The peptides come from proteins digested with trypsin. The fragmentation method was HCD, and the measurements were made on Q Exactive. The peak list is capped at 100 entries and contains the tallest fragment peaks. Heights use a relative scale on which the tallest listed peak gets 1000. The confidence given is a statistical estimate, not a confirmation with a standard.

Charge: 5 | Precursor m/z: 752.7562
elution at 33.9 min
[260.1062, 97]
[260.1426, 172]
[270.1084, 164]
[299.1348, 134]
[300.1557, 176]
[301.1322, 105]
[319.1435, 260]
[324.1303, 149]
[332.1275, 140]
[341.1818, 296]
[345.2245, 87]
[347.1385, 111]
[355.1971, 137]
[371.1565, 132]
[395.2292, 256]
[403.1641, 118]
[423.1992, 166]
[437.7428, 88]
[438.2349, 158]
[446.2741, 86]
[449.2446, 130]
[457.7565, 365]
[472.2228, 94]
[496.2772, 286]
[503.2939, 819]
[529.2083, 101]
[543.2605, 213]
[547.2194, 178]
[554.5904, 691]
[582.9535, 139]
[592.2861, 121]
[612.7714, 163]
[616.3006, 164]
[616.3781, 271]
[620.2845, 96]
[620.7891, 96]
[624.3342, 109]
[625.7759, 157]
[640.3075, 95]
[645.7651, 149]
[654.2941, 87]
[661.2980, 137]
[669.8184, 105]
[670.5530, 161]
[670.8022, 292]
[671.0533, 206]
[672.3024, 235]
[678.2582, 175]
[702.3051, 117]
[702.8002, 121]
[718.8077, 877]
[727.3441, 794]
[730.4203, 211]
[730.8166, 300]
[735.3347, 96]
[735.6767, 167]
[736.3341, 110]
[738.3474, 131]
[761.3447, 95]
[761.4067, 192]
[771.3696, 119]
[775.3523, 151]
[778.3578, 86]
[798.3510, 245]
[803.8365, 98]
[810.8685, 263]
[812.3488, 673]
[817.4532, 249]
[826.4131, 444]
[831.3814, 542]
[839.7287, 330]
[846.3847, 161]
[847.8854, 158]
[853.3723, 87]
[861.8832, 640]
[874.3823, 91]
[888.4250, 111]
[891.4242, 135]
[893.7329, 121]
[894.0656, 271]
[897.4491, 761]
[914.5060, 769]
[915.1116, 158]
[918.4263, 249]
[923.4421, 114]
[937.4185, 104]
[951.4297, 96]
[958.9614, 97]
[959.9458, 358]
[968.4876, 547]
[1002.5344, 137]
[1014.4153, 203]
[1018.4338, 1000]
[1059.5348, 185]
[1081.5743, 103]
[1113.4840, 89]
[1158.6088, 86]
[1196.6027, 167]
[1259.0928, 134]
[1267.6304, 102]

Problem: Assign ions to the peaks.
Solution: {"1018.4338": "b10", "727.3441": "y6", "897.4491": "y8", "968.4876": "y9", "826.4131": "y7", "839.7287": "y23 3+", "341.1818": "KPD internal", "496.2772": "y4", "894.0656": "b25 3+ 13C", "319.1435": "a4", "395.2292": "y3", "547.2194": "b6", "300.1557": "VEA internal", "678.2582": "b7", "1196.6027": "y11", "423.1992": "DVHA internal", "270.1084": "PDG internal", "438.2349": "KPDP internal", "324.1303": "HAD internal", "332.1275": "CVE internal", "891.4242": "y16 2+", "1259.0928": "y23 2+", "893.7329": "b25 3+", "403.1641": "CVEA internal", "347.1385": "b4", "624.3342": "y5", "1081.5743": "y10", "1267.6304": "y12", "529.2083": "b6-H2O", "640.3075": "y17 3+", "472.2228": "MKPD internal"}

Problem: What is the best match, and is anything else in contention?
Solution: GSCVEAMKPDPKPDGLSEHYDVHADIAAVCQTFTK (99%)

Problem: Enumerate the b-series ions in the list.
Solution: b4, b6, b7, b10 and b25.

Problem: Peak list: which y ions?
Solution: y3, y4, y5, y6, y7, y8, y9, y10, y11, y12, y16, y17 and y23.

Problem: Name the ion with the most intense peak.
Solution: The peak at m/z 1018.4338 belongs to b10, i.e. the first 10 residues (GSCVEAMKPD), charge 1+.